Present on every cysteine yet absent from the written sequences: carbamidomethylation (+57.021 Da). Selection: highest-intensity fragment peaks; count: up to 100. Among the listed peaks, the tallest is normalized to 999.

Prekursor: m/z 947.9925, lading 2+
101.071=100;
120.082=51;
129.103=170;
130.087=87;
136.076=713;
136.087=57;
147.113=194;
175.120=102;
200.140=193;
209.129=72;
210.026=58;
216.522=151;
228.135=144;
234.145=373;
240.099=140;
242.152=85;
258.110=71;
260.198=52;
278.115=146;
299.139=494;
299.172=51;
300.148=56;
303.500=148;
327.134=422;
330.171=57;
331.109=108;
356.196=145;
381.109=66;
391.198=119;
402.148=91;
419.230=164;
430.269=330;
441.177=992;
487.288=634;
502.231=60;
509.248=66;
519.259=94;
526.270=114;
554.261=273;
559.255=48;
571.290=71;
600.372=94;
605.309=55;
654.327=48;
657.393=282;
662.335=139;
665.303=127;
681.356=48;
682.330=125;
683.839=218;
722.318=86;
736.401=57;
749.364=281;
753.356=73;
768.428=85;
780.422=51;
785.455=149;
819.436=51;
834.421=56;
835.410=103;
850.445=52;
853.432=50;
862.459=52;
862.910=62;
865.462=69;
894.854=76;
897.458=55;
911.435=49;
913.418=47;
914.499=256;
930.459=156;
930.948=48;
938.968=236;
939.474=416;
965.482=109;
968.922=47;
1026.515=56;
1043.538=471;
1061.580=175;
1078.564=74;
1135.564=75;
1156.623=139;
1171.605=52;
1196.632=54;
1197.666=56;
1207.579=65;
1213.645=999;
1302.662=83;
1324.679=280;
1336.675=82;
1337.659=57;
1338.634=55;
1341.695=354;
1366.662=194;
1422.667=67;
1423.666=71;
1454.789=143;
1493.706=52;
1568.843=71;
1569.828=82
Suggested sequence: YYNLQGLEEQGLGPVSK (0.90)
PTMs: none | Explained intensity: 66% | Backbone bonds with an ion: 14 of 16 | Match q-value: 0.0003 | Precursor neutral mass: 1893.970 Da | Residues whose order the peaks leave open: P14-V15
Peak labels: Q immonium (101.07), y1-H2O (129.10), y1-NH3 (130.09), Y immonium (136.08), y1 (147.11), internal NL-CO (200.14), internal NL (228.14), y2 (234.15), internal EQ-H2O (240.10), internal LQ (242.15), internal EQ (258.11), internal YN (278.12), a2 (299.14), internal LQG (299.17), b2 (327.13), internal NLQ (356.20), internal YNL (391.20), y4 (430.27), b3 (441.18), y5 (487.29), internal YNLQ (519.26), a4 (526.27), b4 (554.26), y6 (600.37), y7 (657.39), b6-NH3 (722.32), y8-NH3 (768.43), y8 (785.46), b7-H2O (834.42), y9 (914.50), prec-NH3++ (939.47), y10-NH3 (1026.52), y10 (1043.54), y11 (1156.62), y12 (1213.65), y13-NH3 (1324.68), y13 (1341.70), y14 (1454.79), y15 (1568.84)

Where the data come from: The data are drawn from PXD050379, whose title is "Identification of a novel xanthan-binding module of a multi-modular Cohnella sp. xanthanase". The sample under study is from Cohnella sp. Recorded for this sample: strain: 56 VKM B-36720; genome: JAZDQE000000000; material: culture supernatant (secretome); extract: in-gel tryptic digest. Digestion of the proteins employed trypsin. Instrument: Q Exactive HF (fragmentation by HCD).